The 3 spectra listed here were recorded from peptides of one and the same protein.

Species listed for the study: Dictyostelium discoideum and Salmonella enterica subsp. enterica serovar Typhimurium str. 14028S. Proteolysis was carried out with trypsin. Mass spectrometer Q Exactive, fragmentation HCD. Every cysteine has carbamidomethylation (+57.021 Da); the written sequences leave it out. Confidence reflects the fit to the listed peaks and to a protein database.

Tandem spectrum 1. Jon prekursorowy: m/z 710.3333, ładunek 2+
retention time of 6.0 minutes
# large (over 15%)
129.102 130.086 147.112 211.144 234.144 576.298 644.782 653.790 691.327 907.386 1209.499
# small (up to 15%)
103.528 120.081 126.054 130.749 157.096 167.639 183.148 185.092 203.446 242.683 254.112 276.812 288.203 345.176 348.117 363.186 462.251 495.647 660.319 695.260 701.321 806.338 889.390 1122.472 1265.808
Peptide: LPSSQTDDNVESK (0.99)
Explained peaks:
m/z 147.112: y1+
m/z 234.144: y2+
m/z 363.186: y3+
m/z 462.251: y4+
m/z 576.298: y5+
m/z 691.327: y6+
m/z 806.338: y7+
m/z 907.386: y8+
m/z 1122.472: y10+
m/z 1209.499: y11+
m/z 653.790: y12++
m/z 211.144: b2+
m/z 129.102: y1-H2O+
m/z 130.086: y1-NH3+
m/z 345.176: y3-H2O+
m/z 889.390: y8-H2O+
m/z 644.782: y12-H2O++
m/z 183.148: a2+
m/z 701.321: precursor-H2O++
m/z 157.096: PS-CO internal
m/z 185.092: PS internal

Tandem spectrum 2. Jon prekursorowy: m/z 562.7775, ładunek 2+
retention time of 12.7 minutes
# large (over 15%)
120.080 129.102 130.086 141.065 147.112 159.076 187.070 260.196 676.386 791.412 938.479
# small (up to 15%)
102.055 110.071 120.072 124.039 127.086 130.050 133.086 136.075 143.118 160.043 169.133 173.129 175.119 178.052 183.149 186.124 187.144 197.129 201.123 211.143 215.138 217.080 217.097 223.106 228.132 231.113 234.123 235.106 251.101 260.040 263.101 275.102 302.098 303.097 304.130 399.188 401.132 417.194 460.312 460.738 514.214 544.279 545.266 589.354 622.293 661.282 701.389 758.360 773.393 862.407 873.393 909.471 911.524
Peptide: GEFDSESLIK (0.99)
Explained peaks:
m/z 147.112: y1+
m/z 260.196: y2+
m/z 460.312: y4+
m/z 589.354: y5+
m/z 676.386: y6+
m/z 791.412: y7+
m/z 938.479: y8+
m/z 187.070: b2+
m/z 129.102: y1-H2O+
m/z 130.086: y1-NH3+
m/z 460.738: y8-H2O++
m/z 159.076: a2+
m/z 173.129: SL-CO internal
m/z 201.123: SL internal
m/z 217.080: SE internal
m/z 235.106: FD-CO internal
m/z 263.101: FD internal
m/z 417.194: SESL internal
m/z 102.055: immonium E
m/z 120.080: immonium F

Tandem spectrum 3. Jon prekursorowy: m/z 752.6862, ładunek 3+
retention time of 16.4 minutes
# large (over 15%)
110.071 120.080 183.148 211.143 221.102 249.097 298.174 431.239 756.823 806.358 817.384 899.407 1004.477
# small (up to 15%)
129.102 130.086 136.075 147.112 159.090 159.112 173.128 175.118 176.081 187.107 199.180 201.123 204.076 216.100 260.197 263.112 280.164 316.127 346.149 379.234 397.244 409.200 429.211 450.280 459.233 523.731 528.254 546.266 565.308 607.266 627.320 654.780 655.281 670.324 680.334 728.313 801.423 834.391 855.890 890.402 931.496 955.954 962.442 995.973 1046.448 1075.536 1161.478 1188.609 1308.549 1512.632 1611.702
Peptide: [Gln->pyro-Glu]-QHPISVVGFFDNDHDDRFK (0.99)
Explained peaks:
m/z 147.112: y1+
m/z 450.280: y3+
m/z 565.308: y4+
m/z 680.334: y5+
m/z 817.384: y6+
m/z 409.200: y6++
m/z 1046.448: y8+
m/z 523.731: y8++
m/z 1161.478: y9+
m/z 1308.549: y10+
m/z 654.780: y10++
m/z 728.313: y11++
m/z 1512.632: y12+
m/z 756.823: y12++
m/z 1611.702: y13+
m/z 806.358: y13++
m/z 855.890: y14++
m/z 899.407: y15++
m/z 955.954: y16++
m/z 1004.477: y17++
m/z 249.097: b2+
m/z 346.149: b3+
m/z 459.233: b4+
m/z 546.266: b5+
m/z 801.423: b8+
m/z 129.102: y1-H2O+
m/z 130.086: y1-NH3+
m/z 890.402: y15-H2O++
m/z 995.973: y17-NH3++
m/z 528.254: b5-H2O+
m/z 627.320: b6-H2O+
m/z 221.102: a2+
m/z 431.239: a4+
m/z 159.112: SV-CO internal
m/z 173.128: IS-CO internal
m/z 183.148: PI-CO internal
m/z 187.107: SV internal
m/z 201.123: IS internal
m/z 211.143: PI internal
m/z 280.164: PIS-H2O internal
m/z 298.174: PIS internal
m/z 397.244: PISV internal
m/z 110.071: immonium H
m/z 120.080: immonium F
m/z 655.281: y10++ M+1

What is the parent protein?
Protein disulfide-isomerase 2 (pdi2, Q54EN4, Dictyostelium discoideum).

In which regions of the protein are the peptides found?
QHPISVVGFFDNDHDDRFK (165-183), GEFDSESLIK (232-241), LPSSQTDDNVESK (491-503).

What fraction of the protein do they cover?
The protein has 513 residues and they cover 42 of them (8%).